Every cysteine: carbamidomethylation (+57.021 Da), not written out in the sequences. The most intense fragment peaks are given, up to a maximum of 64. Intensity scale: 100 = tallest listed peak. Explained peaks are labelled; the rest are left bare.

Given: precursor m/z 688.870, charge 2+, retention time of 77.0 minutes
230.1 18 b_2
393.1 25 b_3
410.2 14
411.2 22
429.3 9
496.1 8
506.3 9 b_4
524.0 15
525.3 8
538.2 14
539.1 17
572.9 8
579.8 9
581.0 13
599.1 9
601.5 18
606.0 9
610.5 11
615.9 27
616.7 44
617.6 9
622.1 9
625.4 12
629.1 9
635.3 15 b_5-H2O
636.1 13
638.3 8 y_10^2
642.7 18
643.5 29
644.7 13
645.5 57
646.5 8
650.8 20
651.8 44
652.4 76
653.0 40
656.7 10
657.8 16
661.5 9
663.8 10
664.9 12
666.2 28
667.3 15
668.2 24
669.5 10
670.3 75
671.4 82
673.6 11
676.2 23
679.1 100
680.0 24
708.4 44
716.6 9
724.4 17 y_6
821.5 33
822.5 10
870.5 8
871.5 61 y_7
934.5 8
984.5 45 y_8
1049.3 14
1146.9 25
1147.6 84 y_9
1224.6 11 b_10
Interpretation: TQYIFNNMVLK(+6)
Probability correct: 99%
Monoisotopic mass: 1375.7265 Da; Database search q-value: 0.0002; Species: Mus musculus; Observed mass: 1375.725 Da; Order not shown by the fragments: N6-L10

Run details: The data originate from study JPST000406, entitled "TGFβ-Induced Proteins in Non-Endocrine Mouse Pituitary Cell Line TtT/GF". The sample comes from Mus musculus. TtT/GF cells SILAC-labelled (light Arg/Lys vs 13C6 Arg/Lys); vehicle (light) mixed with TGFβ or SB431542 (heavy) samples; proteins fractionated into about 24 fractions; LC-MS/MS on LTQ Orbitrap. Experimental condition: strain: TtT/GF; material: cultured cells; silac mix: vehicle (light) and SB431542 TGFβ receptor I inhibitor (heavy); fraction: fraction 21. Enzyme used for proteolysis: trypsin. The instrument used was LTQ Orbitrap. Expect fragment mass errors of up to 0.5 m/z.